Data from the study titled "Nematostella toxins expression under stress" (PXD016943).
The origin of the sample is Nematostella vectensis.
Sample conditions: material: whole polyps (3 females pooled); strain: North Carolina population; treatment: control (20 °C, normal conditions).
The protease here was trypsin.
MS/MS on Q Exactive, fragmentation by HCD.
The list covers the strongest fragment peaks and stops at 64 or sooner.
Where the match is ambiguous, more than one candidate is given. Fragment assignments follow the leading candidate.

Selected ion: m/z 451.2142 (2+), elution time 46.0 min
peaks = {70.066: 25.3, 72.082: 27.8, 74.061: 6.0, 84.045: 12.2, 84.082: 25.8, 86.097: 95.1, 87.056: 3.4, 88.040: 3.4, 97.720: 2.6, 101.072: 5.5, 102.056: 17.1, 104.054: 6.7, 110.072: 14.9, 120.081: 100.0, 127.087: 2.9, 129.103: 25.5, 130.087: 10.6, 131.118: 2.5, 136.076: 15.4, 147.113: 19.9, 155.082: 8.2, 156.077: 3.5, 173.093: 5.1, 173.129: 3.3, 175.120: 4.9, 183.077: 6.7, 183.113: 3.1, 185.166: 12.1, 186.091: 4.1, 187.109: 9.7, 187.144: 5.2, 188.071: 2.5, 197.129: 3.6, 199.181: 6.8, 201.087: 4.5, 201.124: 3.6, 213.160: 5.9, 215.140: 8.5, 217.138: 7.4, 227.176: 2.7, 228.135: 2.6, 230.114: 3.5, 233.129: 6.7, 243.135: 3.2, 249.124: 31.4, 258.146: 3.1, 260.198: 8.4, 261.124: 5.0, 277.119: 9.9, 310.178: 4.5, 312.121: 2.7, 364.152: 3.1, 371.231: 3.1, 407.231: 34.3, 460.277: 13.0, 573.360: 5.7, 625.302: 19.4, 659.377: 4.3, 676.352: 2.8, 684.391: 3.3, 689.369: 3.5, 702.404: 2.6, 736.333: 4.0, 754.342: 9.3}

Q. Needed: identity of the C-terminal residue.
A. Lysine [K].

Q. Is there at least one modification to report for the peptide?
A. No.

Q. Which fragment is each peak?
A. y1 at 147.113, y2 at 310.178, y3 at 407.231, y5 at 625.302, y6 at 754.342, b2 at 277.119, b3 at 364.152, y1-H2O at 129.103, y1-NH3 at 130.087, y4-NH3++ at 261.124, y6-H2O at 736.333, a2 at 249.124, immonium P at 70.066, immonium E-H2O at 84.045, immonium K-NH3 at 84.082, immonium E at 102.056, immonium M at 104.054, immonium F at 120.081, immonium Y at 136.076

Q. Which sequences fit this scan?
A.
#1 FESMPYK | 99%